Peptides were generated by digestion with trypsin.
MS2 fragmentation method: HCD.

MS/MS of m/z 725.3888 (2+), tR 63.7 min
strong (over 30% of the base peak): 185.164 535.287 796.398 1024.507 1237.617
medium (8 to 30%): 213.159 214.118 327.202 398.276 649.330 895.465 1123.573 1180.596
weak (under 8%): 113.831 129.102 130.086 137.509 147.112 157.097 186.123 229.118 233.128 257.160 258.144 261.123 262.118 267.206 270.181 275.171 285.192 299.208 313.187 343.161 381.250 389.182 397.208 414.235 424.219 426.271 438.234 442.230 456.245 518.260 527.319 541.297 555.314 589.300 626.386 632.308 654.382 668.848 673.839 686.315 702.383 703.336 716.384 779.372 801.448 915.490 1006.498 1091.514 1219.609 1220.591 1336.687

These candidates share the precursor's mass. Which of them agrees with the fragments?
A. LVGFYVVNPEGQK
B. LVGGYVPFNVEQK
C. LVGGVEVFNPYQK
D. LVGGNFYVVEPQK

It's C: LVGGVEVFNPYQK.

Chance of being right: 99%
Labelled peaks: 147.11: y1, 275.17: y2, 438.23: y3, 535.29: y4, 649.33: y5, 796.40: y6, 895.47: y7, 1024.51: y8, 1123.57: y9, 1180.60: y10, 1237.62: y11, 1336.69: y12, 668.85: y12++, 213.16: b2, 270.18: b3, 327.20: b4, 426.27: b5, 555.31: b6, 654.38: b7, 801.45: b8, 915.49: b9, 129.10: y1-H2O, 130.09: y1-NH3, 257.16: y2-H2O, 258.14: y2-NH3, 518.26: y4-NH3, 632.31: y5-NH3, 779.37: y6-NH3, 1006.50: y8-H2O, 1219.61: y11-H2O, 1220.59: y11-NH3, 185.16: a2, 299.21: a4, 398.28: a5, 527.32: a6, 626.39: a7, 716.38: prec-H2O++, 157.10: internal-VG, 214.12: internal-VGG, 229.12: internal-VE, 233.13: internal-PY-CO, 261.12: internal-PY, 262.12: internal-FN, 313.19: internal-VGGV, 343.16: internal-GGVE, 389.18: internal-PYQ